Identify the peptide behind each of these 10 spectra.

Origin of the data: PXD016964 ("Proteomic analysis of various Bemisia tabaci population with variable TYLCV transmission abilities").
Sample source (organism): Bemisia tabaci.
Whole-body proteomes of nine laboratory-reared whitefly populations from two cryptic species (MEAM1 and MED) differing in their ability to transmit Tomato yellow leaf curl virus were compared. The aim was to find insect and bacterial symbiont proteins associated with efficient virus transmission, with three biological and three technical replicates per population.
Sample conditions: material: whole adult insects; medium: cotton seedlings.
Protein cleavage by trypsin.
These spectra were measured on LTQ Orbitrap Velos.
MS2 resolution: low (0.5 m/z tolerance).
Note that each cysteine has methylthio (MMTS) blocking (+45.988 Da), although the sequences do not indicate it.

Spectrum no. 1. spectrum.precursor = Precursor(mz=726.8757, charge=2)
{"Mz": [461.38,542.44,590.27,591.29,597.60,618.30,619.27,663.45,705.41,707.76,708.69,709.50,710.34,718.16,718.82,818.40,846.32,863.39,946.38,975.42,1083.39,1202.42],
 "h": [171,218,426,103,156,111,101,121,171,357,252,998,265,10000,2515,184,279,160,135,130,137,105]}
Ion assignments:
  590.27 y5
  542.44 y9(2+)
  863.39 b7
  846.32 b7-NH3
  718.16 precursor-H2O(2+)
  718.82 precursor-NH3(2+)
  591.29 y5+i
Matches:
  QLQHQLN[Deamidated]EVQSK (98%)
Theoretical neutral mass: 1451.7369 Da
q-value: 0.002
Precursor neutral mass: 1451.737 Da
Residues whose order the peaks leave open: Q1-Q3, H4-N7, E8-K12

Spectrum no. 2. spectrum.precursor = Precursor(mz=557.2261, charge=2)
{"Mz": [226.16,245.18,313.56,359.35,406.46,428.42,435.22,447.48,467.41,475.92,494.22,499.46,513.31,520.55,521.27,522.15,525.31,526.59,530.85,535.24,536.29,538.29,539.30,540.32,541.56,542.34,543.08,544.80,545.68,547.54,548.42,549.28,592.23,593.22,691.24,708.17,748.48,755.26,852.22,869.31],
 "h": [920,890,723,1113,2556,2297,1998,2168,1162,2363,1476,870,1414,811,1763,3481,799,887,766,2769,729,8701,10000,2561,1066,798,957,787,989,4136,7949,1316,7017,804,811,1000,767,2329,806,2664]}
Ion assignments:
  535.24 y5
  592.23 y6 +G
  755.26 y7 +Y
  869.31 y8 +N
  435.22 y8(2+)
  522.15 b4
  708.17 b6 +GE
  852.22 b8 +GS
  691.24 b6-NH3
  494.22 a4
  245.18 b2 or y2-NH3
  548.42 precursor-H2O(2+)
  536.29 y5+i
  593.22 y6+i
Matches:
  DENYGEGSSR (99%)
Theoretical neutral mass: 1112.4370 Da
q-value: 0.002
Precursor neutral mass: 1112.438 Da
Residues whose order the peaks leave open: D1-E2, G7-S8, S9-R10

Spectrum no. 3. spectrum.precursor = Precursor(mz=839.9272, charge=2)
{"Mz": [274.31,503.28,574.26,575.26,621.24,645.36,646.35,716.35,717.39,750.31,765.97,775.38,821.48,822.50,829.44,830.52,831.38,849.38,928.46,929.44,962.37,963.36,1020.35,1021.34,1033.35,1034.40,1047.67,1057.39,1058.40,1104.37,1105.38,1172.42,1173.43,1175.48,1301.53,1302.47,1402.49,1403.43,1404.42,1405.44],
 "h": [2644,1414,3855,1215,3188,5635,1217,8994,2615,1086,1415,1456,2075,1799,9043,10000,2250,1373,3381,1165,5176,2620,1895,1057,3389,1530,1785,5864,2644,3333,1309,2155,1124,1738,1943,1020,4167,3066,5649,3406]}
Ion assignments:
  274.31 y2 +VR
  503.28 y4 +ND
  574.26 y5 +A
  645.36 y6 +A
  716.35 y7 +A
  829.44 y8 +I
  928.46 y9 +V
  1057.39 y10 +E
  1172.42 y11 +D
  1301.53 y12 +E
  1402.49 y13 +T
  765.97 y14(2+) +K
  621.24 b5
  750.31 b6 +E
  849.38 b7 +V
  962.37 b8 +I
  1033.35 b9 +A
  1104.37 b10 +A
  1175.48 b11 +A
  1404.42 b13 +ND
  830.52 precursor-H2O(2+)
  575.26 y5+i
  646.35 y6+i
  717.39 y7+i
  929.44 y9+i
  963.36 b8+i
  1034.40 b9+i
  1058.40 y10+i
  1105.38 b10+i
  1173.43 y11+i
  1302.47 y12+i
  1403.43 y13+i
  1405.44 b13+i
Matches:
  FKTEDEVIAAANDVR via the M+1 peak (99%)
Theoretical neutral mass: 1676.8370 Da
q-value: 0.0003
Precursor neutral mass: 1677.840 Da (M+1 peak)
Residues whose order the peaks leave open: N12-D13, V14-R15

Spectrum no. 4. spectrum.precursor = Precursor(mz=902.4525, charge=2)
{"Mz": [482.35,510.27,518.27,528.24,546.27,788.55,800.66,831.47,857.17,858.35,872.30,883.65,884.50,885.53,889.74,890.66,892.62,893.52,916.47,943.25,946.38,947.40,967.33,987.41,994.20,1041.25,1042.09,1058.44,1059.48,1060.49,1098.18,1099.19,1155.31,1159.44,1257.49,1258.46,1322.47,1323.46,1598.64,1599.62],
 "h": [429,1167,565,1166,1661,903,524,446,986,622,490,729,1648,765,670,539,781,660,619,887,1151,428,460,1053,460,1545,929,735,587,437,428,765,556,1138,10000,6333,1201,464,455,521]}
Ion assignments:
  831.47 y7
  946.38 y8 +D
  857.17 b10
  518.27 a7
  528.24 y4-H2O or b7-H2O
  546.27 y4 or b7
  1257.49 y11 or b14
  947.40 y8+i
Matches:
  SSGGSGIPTIDADVWVNK via the M+1 peak (85%)
Theoretical neutral mass: 1801.8846 Da
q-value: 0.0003
Precursor neutral mass: 1802.890 Da (M+1 peak)
Residues whose order the peaks leave open: S1-I10, A12-K18

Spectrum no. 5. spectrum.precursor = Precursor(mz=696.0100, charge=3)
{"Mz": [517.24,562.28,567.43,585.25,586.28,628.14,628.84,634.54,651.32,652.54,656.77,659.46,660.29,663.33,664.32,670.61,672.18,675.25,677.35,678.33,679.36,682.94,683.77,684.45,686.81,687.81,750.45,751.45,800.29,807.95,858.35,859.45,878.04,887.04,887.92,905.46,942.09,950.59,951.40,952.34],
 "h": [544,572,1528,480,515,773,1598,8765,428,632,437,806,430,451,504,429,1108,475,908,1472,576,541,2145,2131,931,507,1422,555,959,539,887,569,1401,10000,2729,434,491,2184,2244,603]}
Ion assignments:
  562.28 y4
  663.33 y5 +T
  800.29 y6 +H
  750.45 y12(2+)
  807.95 y13(2+) +D
  858.35 y14(2+) +T
  887.04 y15(2+) +G
  951.40 y16(2+) +K
  672.18 y17(3+) +L
  586.28 b6
  878.04 y15-H2O(2+)
  634.54 y16(3+) or b12-H2O(2+)
Matches:
  ALKGTDDMRAPEHTHYSR via the M+1 peak (90%)
Theoretical neutral mass: 2083.9858 Da
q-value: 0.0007
Precursor neutral mass: 2085.008 Da (M+1 peak)
Residues whose order the peaks leave open: D7-E12, H15-R18

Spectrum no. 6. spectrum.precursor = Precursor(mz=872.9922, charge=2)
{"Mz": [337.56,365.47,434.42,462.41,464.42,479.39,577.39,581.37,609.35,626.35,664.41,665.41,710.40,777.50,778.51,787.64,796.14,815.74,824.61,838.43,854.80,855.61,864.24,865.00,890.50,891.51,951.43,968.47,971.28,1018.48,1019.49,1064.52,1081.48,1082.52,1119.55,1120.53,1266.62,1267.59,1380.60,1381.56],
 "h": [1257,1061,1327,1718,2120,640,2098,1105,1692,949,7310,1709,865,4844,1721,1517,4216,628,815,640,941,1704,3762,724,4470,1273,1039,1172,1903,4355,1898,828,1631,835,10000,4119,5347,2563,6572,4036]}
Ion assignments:
  464.42 y4
  577.39 y5 +L
  664.41 y6 +S
  777.50 y7 +L
  890.50 y8 +L
  1018.48 y9 +Q
  1119.55 y10 +T
  1266.62 y11 +F
  1380.60 y12 +N
  796.14 y14(2+) +PI
  824.61 y15(2+) +G
  479.39 b5
  626.35 b6 +F
  855.61 b8 +TQ
  968.47 b9 +L
  1081.48 b10 +L
  815.74 y15-H2O(2+)
  609.35 b6-NH3
  710.40 b7-NH3
  838.43 b8-NH3
  951.43 b9-NH3
  1064.52 b10-NH3
  864.24 precursor-H2O(2+)
  665.41 y6+i
  778.51 y7+i
  891.51 y8+i
  1019.49 y9+i
  1082.52 b10+i
  1120.53 y10+i
  1267.59 y11+i
  1381.56 y12+i
Matches:
  PGPINFTQLLSLFAAR (99%)
Theoretical neutral mass: 1743.9672 Da
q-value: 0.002
Precursor neutral mass: 1743.970 Da
Residues whose order the peaks leave open: P3-I4, F13-R16

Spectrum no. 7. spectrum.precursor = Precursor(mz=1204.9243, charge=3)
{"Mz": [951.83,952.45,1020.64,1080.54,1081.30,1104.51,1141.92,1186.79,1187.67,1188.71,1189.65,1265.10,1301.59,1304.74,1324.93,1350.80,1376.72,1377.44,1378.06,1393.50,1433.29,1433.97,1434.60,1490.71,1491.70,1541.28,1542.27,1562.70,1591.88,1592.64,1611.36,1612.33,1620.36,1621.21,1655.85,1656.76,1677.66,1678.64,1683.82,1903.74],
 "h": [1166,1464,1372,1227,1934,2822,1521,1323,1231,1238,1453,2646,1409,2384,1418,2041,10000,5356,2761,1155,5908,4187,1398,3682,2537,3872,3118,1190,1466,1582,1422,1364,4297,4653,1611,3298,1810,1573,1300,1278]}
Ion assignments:
  1350.80 y11
  1677.66 y14 +PTE
  952.45 y16(2+) +PK
  1020.64 y17(2+) +H
  1376.72 y23(2+)
  1433.29 y24(2+) +L
  1490.71 y25(2+) +D
  1541.28 y26(2+) +T
  1591.88 y27(2+) +T
  1620.36 y28(2+) +G
  1655.85 y29(2+) +A
  1104.51 y29(3+)
  1141.92 y30(3+) +I
  1683.82 b30(2+)
  1301.59 b24-NH3(2+) or b24-H2O(2+)
  1562.70 b28(2+) or y13-H2O
  1678.64 y14+i
Matches:
  STIAGTTDLPCDITHHPKPTEDEIMFILNEVK via the M+1 peak (90%)
Theoretical neutral mass: 3610.7357 Da
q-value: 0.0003
Precursor neutral mass: 3611.751 Da (M+1 peak)
Residues whose order the peaks leave open: S1-T2, P10-H15, P17-K18, P19-E21, D22-E30, V31-K32

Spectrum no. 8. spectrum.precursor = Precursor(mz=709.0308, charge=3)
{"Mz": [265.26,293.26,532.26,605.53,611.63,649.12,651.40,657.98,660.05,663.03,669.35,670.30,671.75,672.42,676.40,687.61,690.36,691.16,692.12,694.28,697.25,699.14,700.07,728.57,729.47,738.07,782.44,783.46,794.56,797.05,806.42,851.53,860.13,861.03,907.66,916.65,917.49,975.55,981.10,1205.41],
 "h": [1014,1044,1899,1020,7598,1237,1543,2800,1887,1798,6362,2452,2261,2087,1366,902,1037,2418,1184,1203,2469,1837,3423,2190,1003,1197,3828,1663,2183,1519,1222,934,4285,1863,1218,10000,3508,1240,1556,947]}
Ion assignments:
  532.26 y4
  669.35 y5 +H
  782.44 y6 +L
  660.05 y11(2+)
  738.07 y12(2+) +R
  794.56 y13(2+) +L
  860.13 y14(2+) +M
  916.65 y15(2+) +L
  981.10 y16(2+) +E
  293.26 b2 +YE
  806.42 b6
  1205.41 b10
  671.75 b11(2+) +H
  728.57 b12(2+) +L
  797.05 b13(2+) +H
  975.55 b16(2+) +QTQ
  907.66 y15-H2O(2+)
  663.03 b11-H2O(2+)
  265.26 a2
  611.63 y10(2+) or y15(3+)
  670.30 y5+i
  783.46 y6+i
Matches:
  YELMLRPSQSHLHQTQR via the M+1 peak (99%)
Theoretical neutral mass: 2123.0694 Da
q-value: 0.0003
Precursor neutral mass: 2124.071 Da (M+1 peak)
Residues whose order the peaks leave open: P7-S10, Q14-Q16

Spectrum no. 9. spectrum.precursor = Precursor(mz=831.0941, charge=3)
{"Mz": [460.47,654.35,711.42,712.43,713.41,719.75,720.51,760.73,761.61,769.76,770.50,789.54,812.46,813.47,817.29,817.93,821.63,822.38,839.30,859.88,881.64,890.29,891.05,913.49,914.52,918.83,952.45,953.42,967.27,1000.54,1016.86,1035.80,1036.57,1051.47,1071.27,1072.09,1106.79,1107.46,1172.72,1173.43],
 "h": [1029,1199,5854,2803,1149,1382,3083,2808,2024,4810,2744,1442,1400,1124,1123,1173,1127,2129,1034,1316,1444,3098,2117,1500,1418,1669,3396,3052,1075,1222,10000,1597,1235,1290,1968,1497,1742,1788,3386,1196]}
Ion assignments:
  654.35 y6
  711.42 y7 +G
  839.30 y8 +Q
  952.45 y9 +I
  1051.47 y10 +V
  789.54 y16(2+)
  913.49 b8
  720.51 b14(2+)
  769.76 b15(2+) +V
  890.29 b17(2+) +IQ
  1000.54 b19(2+) +GY
  1107.46 b22(2+) +AAA
  1172.72 b23(2+) +M
  822.38 y8-NH3
  881.64 b17-H2O(2+)
  760.73 y15(2+) or b15-H2O(2+)
Matches:
  TILGMHFIGPN[Deamidated]AGEVIQGYAAAMK via the M+1 peak (85%)
Theoretical neutral mass: 2489.2447 Da
Precursor neutral mass: 2490.260 Da (M+1 peak)
Residues whose order the peaks leave open: T1-I8, G9-E14

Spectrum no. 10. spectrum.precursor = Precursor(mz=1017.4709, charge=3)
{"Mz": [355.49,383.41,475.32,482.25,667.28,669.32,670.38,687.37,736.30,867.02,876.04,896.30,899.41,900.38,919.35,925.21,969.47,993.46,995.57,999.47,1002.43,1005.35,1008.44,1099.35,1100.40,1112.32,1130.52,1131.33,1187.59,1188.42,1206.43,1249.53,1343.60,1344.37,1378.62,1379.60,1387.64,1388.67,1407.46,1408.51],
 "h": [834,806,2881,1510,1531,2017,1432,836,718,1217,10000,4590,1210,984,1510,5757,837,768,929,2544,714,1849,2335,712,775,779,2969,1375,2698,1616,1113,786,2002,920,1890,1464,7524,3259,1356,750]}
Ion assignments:
  667.28 y5
  1112.32 y8 +WQM
  1249.53 y9 +H
  1407.46 y11 +TG
  1130.52 y19(2+)
  1187.59 y20(2+) +N
  1343.60 y23(2+) +PSK
  896.30 y23(3+)
  925.21 y24(3+) +S
  969.47 b18(2+)
  687.37 b13-H2O(2+)
  1408.51 y11+i
Matches:
  IYSPSKNPMQSGTHNTGHWQMEFDTR via the M+1 peak (90%)
Theoretical neutral mass: 3048.3607 Da
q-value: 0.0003
Precursor neutral mass: 3049.391 Da (M+1 peak)
Residues whose order the peaks leave open: I1-Y2, P4-K6, P8-N15, T16-G17, W19-M21, E22-R26